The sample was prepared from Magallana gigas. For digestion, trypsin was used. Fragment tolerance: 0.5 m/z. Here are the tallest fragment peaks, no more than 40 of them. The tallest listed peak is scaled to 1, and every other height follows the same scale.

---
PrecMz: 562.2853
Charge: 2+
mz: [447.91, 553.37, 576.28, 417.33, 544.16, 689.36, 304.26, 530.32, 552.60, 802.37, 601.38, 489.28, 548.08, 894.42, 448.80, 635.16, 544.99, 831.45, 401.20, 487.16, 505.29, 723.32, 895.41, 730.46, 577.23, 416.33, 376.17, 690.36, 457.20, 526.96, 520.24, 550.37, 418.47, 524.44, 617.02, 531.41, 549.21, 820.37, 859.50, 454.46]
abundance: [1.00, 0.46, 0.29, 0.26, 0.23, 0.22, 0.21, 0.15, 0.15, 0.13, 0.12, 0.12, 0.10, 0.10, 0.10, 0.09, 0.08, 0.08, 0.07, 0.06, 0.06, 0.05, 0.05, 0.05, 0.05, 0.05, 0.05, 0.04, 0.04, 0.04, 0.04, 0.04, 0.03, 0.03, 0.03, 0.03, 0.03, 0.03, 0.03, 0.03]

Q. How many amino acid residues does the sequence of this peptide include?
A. It has 9 residues.

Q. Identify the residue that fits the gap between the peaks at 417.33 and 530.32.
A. The gap equals 112.99 and corresponds to leucine or isoleucine (L/I), which has a residue mass of 113.08.

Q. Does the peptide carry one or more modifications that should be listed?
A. No, nothing to report.

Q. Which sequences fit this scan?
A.
* EYTEALIER (99%)

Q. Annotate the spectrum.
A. [(304.26, "y2"), (376.17, "b3-H2O"), (416.33, "y7^2"), (417.33, "y3"), (418.47, "y3+i"), (505.29, "b4-H2O"), (530.32, "y4"), (531.41, "y4+i"), (553.37, "precursor-H2O^2"), (576.28, "b5-H2O"), (577.23, "b5-H2O+i"), (601.38, "y5"), (689.36, "b6-H2O"), (690.36, "b6-H2O+i"), (730.46, "y6"), (802.37, "b7-H2O"), (820.37, "b7"), (831.45, "y7")]

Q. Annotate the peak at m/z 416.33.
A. m/z 416.33 is labelled y7^2, which refers to the last 7 residues (TEALIER), charge 2+.